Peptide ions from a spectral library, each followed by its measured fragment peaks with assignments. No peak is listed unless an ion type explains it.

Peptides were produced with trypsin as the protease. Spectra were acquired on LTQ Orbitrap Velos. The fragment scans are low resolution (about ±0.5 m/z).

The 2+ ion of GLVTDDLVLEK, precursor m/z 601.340
[1055.6] 7 = b10, [1031.5] 19 = y9, [932.5] 67 = y8, [926.6] 8 = b9, [831.4] 27 = y7, [815.4] 11 = y7-17 isotope, [814.4] 47 = y7-17, [813.4] 25 = b8, [795.4] 4 = b8-18, [716.4] 16 = y6
[714.4] 12 = b7, [516.7] 100 = y9^2, [488.3] 19 = y4, [486.2] 9 = b5, [389.2] 38 = y3, [371.2] 18 = b4, [276.1] 10 = y2, [270.1] 26 = b3, [258.1] 3 = y2-18
Assignment confidence: very high, 99%